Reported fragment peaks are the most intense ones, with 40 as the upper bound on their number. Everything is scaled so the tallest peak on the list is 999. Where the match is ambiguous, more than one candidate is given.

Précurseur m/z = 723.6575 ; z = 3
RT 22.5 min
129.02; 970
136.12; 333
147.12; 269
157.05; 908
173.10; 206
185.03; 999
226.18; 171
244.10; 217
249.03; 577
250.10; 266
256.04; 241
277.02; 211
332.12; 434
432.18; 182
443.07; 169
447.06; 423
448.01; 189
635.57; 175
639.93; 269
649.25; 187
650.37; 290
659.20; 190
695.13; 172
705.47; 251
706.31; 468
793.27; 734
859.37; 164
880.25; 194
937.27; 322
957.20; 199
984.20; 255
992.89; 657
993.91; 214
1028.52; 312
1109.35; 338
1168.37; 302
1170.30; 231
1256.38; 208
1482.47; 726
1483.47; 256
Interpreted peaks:
| m/z | ion |
|---|---|
| 147.12 | y1 +K |
| 332.12 | y3 +GQ |
| 447.06 | y4 +D |
| 649.25 | y6 +SD |
| 706.31 | y7 +G |
| 793.27 | y8 +S |
| 880.25 | y9 +S |
| 937.27 | y10 +G |
| 1109.35 | y12 +GD |
| 1256.38 | y13 +F |
| 1482.47 | y15 +PE |
| 957.20 | y19^2 |
| 992.89 | y20^2 +A |
| 1028.52 | y21^2 +A |
| 185.03 | b2 +LA |
| 256.04 | b3 +A |
| 129.02 | y1-H2O |
| 157.05 | a2 |
| 659.20 | a7 |
| 1483.47 | y15+i |
Candidates, best first: {"LAATSDKPEFGDGSSGSDDGQK": "almost certain, 99%"}
Calculated monoisotopic mass: 2167.9505 Da
Cleavages seen: 14 of 21
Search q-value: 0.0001
Taxon: Xenopus laevis
Observed mass: 2167.951 Da

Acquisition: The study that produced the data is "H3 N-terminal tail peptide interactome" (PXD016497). The sample was obtained from Xenopus laevis. Protein cleavage by trypsin. The instrument in this experiment was Orbitrap Fusion; ions were fragmented by HCD. Expect fragment mass errors of up to 0.5 m/z.